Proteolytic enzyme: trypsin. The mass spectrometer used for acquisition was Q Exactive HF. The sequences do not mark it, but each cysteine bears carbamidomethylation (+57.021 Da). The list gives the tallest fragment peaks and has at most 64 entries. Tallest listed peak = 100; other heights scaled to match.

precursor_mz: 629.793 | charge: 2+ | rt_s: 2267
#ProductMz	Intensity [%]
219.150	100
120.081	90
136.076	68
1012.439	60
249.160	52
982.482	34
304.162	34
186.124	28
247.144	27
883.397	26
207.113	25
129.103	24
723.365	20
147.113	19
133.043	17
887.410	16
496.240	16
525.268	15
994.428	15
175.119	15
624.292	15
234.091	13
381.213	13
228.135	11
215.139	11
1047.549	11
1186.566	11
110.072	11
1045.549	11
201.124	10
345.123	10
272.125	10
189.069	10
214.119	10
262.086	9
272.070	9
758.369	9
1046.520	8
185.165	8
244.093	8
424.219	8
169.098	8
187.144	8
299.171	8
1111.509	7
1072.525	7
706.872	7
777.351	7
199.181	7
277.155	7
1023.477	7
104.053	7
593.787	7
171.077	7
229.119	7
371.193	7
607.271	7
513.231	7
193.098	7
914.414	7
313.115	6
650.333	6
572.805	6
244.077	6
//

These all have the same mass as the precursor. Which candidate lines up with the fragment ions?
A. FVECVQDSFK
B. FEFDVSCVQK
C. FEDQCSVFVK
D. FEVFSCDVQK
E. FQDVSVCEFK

It's A: FVECVQDSFK. Number of matched b and y ions: 8 for A, 3 for B, 3 for C, 4 for D and 2 for E.

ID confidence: almost certain
Peaks accounted for: 147.11: y1; 381.21: y3; 496.24: y4; 723.37: y6; 883.40: y7; 1012.44: y8; 1111.51: y9; 247.14: b2; 129.10: y1-H2O; 277.16: y2-NH3; 607.27: y5-NH3; 994.43: y8-H2O; 219.15: a2; 120.08: imm(F); 133.04: imm(C(cam))